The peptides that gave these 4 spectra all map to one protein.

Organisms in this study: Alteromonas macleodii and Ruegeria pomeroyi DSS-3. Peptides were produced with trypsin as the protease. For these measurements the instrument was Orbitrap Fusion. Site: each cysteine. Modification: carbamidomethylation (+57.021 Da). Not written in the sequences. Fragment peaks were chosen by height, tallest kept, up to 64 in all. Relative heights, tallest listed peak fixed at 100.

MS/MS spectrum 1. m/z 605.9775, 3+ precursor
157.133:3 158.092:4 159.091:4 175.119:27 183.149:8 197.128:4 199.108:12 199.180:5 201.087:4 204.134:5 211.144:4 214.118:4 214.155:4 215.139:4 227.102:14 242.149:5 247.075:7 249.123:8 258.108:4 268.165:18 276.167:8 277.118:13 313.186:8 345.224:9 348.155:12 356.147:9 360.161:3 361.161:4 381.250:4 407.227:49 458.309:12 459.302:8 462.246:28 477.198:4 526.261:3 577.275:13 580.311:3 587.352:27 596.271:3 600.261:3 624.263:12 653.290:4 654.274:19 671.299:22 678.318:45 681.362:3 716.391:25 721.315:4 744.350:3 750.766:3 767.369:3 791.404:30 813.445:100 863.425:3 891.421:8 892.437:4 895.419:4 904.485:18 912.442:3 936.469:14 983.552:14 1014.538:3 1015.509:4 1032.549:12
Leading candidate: QEVENALQIITDTWR - 99%
Peak labels: 175.119 = y1 | 462.246 = y3 | 577.275 = y4 | 678.318 = y5 | 791.404 = y6 | 904.485 = y7 | 1032.549 = y8 | 258.108 = b2 | 600.261 = b5 | 671.299 = b6 | 912.442 = b8 | 158.092 = y1-NH3 | 1014.538 = y8-H2O | 653.290 = b6-H2O | 654.274 = b6-NH3 | 895.419 = b8-NH3 | 313.186 = internal ALQ | 159.091 = Imm-W
Probably mixed in: FEAEFPLGLPEELGLR (3+), giving 277.118 = b2 | 345.224 = y3 | 348.155 = b3 | 458.309 = y4 | 477.198 = b4 | 587.352 = y5 | 624.263 = b5 | 716.391 = y6 | 721.315 = b6 | 813.445 = y7 | 891.421 = b8 | 983.552 = y9

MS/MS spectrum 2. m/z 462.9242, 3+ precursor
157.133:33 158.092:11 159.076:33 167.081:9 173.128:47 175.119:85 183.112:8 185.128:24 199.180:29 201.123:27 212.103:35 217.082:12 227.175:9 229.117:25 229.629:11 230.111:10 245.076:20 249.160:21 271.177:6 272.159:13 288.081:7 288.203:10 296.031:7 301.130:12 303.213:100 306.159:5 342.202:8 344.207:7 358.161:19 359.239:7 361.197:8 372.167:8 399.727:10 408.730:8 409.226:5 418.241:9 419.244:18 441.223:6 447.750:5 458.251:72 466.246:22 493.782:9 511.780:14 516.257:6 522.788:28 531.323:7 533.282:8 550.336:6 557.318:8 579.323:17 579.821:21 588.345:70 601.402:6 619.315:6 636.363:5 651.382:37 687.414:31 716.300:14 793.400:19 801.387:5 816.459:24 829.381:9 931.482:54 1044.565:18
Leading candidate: ASALLDEVGLDKR - 99%
Peak labels: 175.119 = y1 | 303.213 = y2 | 418.241 = y3 | 531.323 = y4 | 588.345 = y5 | 687.414 = y6 | 344.207 = y6²⁺ | 816.459 = y7 | 408.730 = y7²⁺ | 931.482 = y8 | 466.246 = y8²⁺ | 1044.565 = y9 | 522.788 = y9²⁺ | 579.323 = y10²⁺ | 159.076 = b2 | 230.111 = b3 | 158.092 = y1-NH3 | 399.727 = y7-H2O²⁺ | 212.103 = b3-H2O | 157.133 = internal AL-CO | 185.128 = internal AL | 199.180 = internal LL-CO | 201.123 = internal LD-CO | 217.082 = internal DE-CO | 227.175 = internal LL | 229.117 = internal LD | 245.076 = internal DE | 272.159 = internal SAL | 342.202 = internal LLD | 358.161 = internal LDE | 579.821 = y10²⁺ isotope
Probably mixed in: YHATADGLVPWR (3+), giving 301.130 = b2 | 361.197 = y2 | 372.167 = b3 | 458.251 = y3 | 557.318 = y4 | 716.300 = b7 | 829.381 = b8

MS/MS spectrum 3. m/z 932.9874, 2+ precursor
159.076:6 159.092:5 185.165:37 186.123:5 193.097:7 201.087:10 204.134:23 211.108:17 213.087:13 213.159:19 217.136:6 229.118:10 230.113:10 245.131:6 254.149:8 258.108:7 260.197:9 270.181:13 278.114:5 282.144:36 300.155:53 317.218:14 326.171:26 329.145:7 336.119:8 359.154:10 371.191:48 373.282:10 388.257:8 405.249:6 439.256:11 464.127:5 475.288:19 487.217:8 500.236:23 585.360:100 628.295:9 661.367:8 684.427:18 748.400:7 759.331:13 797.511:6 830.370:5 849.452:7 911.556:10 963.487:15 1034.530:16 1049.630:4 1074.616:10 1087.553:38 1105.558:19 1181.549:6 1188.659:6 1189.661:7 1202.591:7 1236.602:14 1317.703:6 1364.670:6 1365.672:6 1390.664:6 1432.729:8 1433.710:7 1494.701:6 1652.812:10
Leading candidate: LVGYDENYNLVPDLLK - 99%
Peak labels: 260.197 = y2 | 373.282 = y3 | 585.360 = y5 | 684.427 = y6 | 797.511 = y7 | 911.556 = y8 | 1074.616 = y9 | 1188.659 = y10 | 1317.703 = y11 | 1432.729 = y12 | 1652.812 = y14 | 213.159 = b2 | 270.181 = b3 | 1181.549 = b10 | 185.165 = a2 | 326.171 = internal PDL | 336.119 = internal GYD | 439.256 = internal PDLL | 1189.661 = y10 isotope

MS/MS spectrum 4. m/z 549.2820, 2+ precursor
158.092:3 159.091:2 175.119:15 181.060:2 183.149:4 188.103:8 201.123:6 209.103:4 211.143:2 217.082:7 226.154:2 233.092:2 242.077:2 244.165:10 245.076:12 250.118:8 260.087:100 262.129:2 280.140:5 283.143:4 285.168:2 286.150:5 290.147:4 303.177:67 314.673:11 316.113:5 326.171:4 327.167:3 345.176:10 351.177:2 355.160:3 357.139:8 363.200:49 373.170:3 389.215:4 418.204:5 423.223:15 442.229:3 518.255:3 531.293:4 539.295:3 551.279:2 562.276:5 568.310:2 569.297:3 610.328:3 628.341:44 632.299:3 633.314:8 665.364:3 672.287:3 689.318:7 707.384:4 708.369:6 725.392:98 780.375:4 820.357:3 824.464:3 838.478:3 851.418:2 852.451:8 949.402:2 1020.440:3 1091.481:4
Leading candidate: SGDLPPIDQR - 99%
Peak labels: 175.119 = y1 | 303.177 = y2 | 418.204 = y3 | 531.293 = y4 | 628.341 = y5 | 314.673 = y5²⁺ | 725.392 = y6 | 363.200 = y6²⁺ | 838.478 = y7 | 260.087 = b3 | 373.170 = b4 | 158.092 = y1-NH3 | 285.168 = y2-H2O | 286.150 = y2-NH3 | 610.328 = y5-H2O | 707.384 = y6-H2O | 708.369 = y6-NH3 | 242.077 = b3-H2O | 355.160 = b4-H2O | 345.176 = a4 | 183.149 = internal LP-CO | 211.143 = internal LP | 326.171 = internal DLP | 423.223 = internal DLPP | 551.279 = internal PPIDQ

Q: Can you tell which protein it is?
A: Oligopeptide ABC transporter, periplasmic oligopeptide-binding protein (SPO0560, Q5LVY4, Ruegeria pomeroyi).

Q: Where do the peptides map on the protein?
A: SGDLPPIDQR (43-52), LVGYDENYNLVPDLLK (97-112), ASALLDEVGLDKR (426-438), QEVENALQIITDTWR (463-477).

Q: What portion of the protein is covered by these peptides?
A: 54 of 638 amino acid residues (8%).